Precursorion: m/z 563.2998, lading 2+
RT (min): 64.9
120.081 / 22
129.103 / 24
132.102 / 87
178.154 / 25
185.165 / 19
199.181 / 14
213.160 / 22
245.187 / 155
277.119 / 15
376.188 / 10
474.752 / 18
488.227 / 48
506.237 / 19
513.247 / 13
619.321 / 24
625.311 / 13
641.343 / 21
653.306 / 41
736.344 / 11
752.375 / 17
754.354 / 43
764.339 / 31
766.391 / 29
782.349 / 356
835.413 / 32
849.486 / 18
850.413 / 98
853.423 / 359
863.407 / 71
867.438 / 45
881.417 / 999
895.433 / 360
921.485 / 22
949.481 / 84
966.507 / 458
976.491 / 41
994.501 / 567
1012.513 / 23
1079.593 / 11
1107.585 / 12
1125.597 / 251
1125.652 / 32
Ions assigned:
- 881.417: b7
- 994.501: b8
- 966.507: a8
- 853.423: a7
- 782.349: b6
- 1125.597: precursor
- 245.187: y2
- 132.102: y1
- 863.407: b7-H2O
- 488.227: b4-H2O
- 754.354: a6
- 976.491: b8-H2O
- 653.306: b5
- 764.339: b6-H2O
- 120.081: F immonium
- 213.160: internal VL
- 185.165: internal VL-CO
- 506.237: b4
- 277.119: internal FE
- 513.247: internal HFEV
- 625.311: a5
- 376.188: internal FEV
Rank 1: [Gln->pyro-Glu]-QEKHFEVLI
Estimated probability: 0.99
PTMs: cyclisation to pyroglutamate on the N-terminus
Cleavages seen: 5 of 8
Observed mass: 1124.585 Da

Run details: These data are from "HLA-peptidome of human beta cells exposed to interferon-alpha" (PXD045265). Taxon: Homo sapiens. Recorded for this sample: strain: ECN90 beta-cell line; material: pancreatic beta cells; treatment: interferon-alpha; fraction: odd HPLC fractions pool. Protease digestion: not performed. Data were collected on Q Exactive HF.